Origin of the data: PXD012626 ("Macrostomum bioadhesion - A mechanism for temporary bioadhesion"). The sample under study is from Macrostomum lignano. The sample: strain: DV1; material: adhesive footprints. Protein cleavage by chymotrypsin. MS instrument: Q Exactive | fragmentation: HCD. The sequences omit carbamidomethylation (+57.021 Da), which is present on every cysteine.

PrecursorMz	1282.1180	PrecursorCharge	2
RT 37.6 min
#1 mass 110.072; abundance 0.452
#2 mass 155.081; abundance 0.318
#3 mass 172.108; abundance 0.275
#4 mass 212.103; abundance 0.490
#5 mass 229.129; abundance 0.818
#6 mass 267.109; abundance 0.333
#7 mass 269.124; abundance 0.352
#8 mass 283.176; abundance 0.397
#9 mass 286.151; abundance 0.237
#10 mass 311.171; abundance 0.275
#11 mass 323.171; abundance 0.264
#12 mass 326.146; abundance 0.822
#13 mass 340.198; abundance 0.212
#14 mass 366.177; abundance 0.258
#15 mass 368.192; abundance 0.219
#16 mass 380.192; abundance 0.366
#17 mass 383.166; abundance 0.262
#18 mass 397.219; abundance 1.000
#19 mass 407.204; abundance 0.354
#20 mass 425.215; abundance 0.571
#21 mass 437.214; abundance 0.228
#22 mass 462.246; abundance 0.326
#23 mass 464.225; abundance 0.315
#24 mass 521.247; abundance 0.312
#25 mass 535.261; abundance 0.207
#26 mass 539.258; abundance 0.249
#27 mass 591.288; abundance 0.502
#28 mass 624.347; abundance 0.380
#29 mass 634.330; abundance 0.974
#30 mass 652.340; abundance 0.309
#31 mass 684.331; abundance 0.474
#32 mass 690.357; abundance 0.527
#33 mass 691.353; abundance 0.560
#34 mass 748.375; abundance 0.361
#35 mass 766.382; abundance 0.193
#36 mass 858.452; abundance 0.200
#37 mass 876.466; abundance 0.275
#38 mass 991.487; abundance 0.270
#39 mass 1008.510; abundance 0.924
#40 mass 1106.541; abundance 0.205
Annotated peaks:
- y6, 684.331
- y10, 1008.510
- b3, 212.103
- b4, 269.124
- b5, 326.146
- b6, 425.215
- b8, 539.258
- b9, 652.340
- b11, 766.382
- y10-17, 991.487
- b6-18, 407.204
- b7-18, 464.225
- b8-18, 521.247
- b9-18, 634.330
- b10-18, 691.353
- b11-18, 748.375
- b15-18, 1106.541
- a6, 397.219
- a9, 624.347
- int(GP), 155.081
- int(HE), 267.109
- int(PGGV), 311.171
- int(HEV), 366.177
- int(PGGVG), 368.192
- int(IHE), 380.192
- int(GIHE), 437.214
- int(PGGIH), 462.246
- int(PGGIHE), 591.288
- imm(H), 110.072
Peptide call: GGPGGVGGLGGPGGFGPGGYPGGIHEVSVN
Probability correct: 90%
Modifications: none
Elemental formula: C113H167N33O36
Theoretical neutral mass: 2562.2251 Da
Error: -1.4 ppm
Cleavages seen: 9 of 29
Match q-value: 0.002
Residues whose order the peaks leave open: G1-P3, P12-Y20, P21-I24, H25-N30